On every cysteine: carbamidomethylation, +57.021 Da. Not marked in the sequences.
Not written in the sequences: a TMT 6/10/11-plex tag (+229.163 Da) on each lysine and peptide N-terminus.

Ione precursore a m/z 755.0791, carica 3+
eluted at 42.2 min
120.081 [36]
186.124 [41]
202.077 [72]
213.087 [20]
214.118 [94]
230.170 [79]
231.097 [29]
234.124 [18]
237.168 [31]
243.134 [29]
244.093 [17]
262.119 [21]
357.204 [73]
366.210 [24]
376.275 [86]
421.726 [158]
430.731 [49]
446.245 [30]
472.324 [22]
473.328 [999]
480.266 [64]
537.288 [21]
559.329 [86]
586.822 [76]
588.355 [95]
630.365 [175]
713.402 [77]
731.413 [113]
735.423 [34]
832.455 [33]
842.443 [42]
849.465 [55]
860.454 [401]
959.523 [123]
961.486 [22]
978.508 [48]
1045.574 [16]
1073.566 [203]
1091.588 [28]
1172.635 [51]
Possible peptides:
#1 DTLATEVNVLENFDPK	99%
PTMs: only the fixed ones
Elemental formula: C95[13C]8H165N21[15N]2O33
Precursor mass error: +0.2 ppm
Cleavages seen: 14 of 15
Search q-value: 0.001
Peak assignments:
473.328 y2
860.454 b6
1073.566 b8
630.365 b4
959.523 b7
731.413 b5
588.355 y3
214.118 int. VN
376.275 y1
559.329 b3
230.170 whole tag
713.402 b5-H2O
849.465 y5
1172.635 b9
978.508 y6
842.443 b6-H2O
186.124 int. VN-CO
120.081 imm F
735.423 y4
832.455 a6
237.168 y2++
446.245 b2
231.097 int. TE
243.134 int. LE
1091.588 y7
961.486 y6-NH3
262.119 int. NF
213.087 int. DP
234.124 int. NF-CO
244.093 int. EN
1045.574 a8

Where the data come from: Species of origin: Chryseobacterium sp. P567. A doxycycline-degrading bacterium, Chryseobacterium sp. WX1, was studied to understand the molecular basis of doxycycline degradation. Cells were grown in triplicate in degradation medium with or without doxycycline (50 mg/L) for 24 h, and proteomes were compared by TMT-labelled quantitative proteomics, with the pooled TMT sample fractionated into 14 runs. Protease: trypsin. Note that the data were acquired on Orbitrap Exploris 480 with HCD fragmentation.